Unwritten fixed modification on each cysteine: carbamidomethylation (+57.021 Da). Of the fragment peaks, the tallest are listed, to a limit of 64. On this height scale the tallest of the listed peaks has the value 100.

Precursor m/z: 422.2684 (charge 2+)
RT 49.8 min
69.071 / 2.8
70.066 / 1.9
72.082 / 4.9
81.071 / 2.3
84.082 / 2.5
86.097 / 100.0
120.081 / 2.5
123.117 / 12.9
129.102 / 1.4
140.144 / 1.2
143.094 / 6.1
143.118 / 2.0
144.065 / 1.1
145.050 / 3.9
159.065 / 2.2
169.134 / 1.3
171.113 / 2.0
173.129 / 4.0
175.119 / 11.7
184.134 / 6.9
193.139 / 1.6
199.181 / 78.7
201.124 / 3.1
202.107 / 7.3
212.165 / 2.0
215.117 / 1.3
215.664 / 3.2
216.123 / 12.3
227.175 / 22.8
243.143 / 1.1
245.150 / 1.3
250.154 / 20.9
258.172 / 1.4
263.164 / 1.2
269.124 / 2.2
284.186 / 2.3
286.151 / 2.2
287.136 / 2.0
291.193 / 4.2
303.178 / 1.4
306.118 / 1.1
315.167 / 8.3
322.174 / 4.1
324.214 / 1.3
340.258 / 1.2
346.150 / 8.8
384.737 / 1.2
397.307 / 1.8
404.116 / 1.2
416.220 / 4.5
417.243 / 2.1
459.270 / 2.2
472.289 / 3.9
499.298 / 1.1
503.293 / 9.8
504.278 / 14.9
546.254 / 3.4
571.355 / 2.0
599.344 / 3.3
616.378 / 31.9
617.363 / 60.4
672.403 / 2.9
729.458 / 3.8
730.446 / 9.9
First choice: ILIITDR
Conf.: doubtful, 20%
Not ruled out: LLSILER (doubtful, 10%); LLSLIER (doubtful, 10%); none of these (tentative, 60%)
Precursor neutral mass: 842.522 Da
Fragment assignments for the first candidate: imm(L/I) 86.097 | y1 175.119 | a2 199.181 | b2 227.175 | b3 340.258 | y4 504.278 | y5 617.363 | y6 730.446

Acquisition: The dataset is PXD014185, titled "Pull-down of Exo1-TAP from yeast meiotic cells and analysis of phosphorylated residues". Organism of origin: Saccharomyces cerevisiae. Study of how the Cdc5 kinase phosphorylates the nuclease Exo1 during meiotic recombination in budding yeast. TAP-tagged Exo1 was pulled down from synchronous ndt80-deleted meiotic cells after induction of CDC5, and the gel band was analysed to map phosphorylated residues. TAP pull-down on IgG magnetic beads with benzonase, SDS-PAGE, Exo1-TAP band excised, in-gel trypsin/LysC digestion; nanoLC C18 91 min gradient, Q Exactive HF-X, top20 HCD DDA. The sample: strain: VBD2070; material: meiotic cells; genotype: ndt80 deletion, Exo1-TAP, inducible CDC5; treatment: CDC5 induction; time: 8 h 15 min in meiosis (1 h 15 min after CDC5 induction); medium: sporulation medium; extract: Exo1-TAP pull-down, excised gel band. The proteins underwent trypsin digestion. Setup: Q Exactive HF-X, HCD.